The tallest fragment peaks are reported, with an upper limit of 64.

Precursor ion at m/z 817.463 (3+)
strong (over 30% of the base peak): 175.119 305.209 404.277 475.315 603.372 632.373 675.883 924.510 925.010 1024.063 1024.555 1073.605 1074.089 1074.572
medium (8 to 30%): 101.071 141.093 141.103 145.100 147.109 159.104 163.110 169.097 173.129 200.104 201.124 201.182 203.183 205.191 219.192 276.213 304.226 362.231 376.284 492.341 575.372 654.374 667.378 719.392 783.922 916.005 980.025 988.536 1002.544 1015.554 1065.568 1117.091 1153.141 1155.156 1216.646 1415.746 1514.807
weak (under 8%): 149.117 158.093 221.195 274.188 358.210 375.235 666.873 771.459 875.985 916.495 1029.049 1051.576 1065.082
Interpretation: [iTRAQ8plex]-VAQPAITDNK[iTRAQ8plex]D[Carbamidomethyl]GTVTVR
Probability correct: 0.70
Next best: none
What each peak is:
175.119 y1
274.188 y2
375.235 y3
632.373 y6
675.883 y9++
783.922 y11++
875.985 y13++
924.510 y14++
988.536 y15++
1024.063 y16++
404.277 b1
475.315 b2
603.372 b3
771.459 b5
158.093 y1-NH3
358.210 y3-NH3
666.873 y9-H2O++
667.378 y9-NH3++
916.005 y14-NH3++
1015.554 y16-NH3++
980.025 b13-H2O++
376.284 a1
575.372 a3
141.103 int PA-CO
169.097 int PA
173.129 int TV-CO
200.104 int AQ
201.124 int TV
101.071 immonium Q
925.010 y14++ isotope

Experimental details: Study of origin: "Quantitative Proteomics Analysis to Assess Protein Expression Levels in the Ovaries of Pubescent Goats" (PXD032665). Organism(s): Capra hircus. Sample details: strain: Anhui white goat; material: ovary; itraq mix: prepubertal and pubertal ovaries. Digestion enzyme: trypsin. What were the spectra measured on? Q Exactive HF.